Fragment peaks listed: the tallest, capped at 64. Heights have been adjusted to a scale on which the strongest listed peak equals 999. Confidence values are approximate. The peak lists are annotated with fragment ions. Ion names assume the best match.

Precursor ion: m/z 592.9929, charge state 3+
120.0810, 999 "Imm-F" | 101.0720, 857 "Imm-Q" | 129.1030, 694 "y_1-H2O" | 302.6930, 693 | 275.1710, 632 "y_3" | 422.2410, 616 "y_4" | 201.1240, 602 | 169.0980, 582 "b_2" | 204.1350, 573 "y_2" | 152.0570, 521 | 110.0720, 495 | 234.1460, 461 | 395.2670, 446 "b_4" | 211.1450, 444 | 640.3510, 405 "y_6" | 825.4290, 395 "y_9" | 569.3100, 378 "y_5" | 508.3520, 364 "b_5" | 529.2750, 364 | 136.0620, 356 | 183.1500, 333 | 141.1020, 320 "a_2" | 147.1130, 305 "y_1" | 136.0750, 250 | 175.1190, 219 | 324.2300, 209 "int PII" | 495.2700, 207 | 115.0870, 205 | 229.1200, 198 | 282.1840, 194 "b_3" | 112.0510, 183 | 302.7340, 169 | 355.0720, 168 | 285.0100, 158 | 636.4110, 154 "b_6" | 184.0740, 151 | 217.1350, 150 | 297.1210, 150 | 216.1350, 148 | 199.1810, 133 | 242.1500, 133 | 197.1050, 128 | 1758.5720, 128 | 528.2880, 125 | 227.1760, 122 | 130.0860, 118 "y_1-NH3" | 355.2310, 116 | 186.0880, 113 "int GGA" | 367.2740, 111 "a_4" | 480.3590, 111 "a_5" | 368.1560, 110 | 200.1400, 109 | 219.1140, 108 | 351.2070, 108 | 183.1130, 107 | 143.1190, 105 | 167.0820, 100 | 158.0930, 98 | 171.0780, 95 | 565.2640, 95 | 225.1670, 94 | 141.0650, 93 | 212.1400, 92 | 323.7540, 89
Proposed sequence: APIILQTSQGGAAFFAGK (firm, 99%)
Elemental formula: C82H129N21O23 | Theoretical neutral mass: 1775.9570 Da | Error: -0.1 ppm | Cleavages seen: 12 of 17 | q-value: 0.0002 | Source protein: Fructose-bisphosphate aldolase (fba, P53444) | Residues: 56-73 | Species: Neurospora crassa | Precursor neutral mass: 1775.957 Da | Order not shown by the fragments: A1-P2, T7-Q9, G10-A12

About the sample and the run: Taxonomy: Neurospora crassa. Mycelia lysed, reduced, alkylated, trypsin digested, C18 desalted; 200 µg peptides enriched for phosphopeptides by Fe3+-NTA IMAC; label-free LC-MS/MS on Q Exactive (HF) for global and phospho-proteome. Experimental condition: strain: FGSC 2489; genotype: wild type; medium: Vogel's salts, pre-grown on 2% sucrose; treatment: D-xylose; dose: 2 mM; time: 2 minute; extract: IMAC phosphopeptide enrichment. Proteolytic enzyme: trypsin.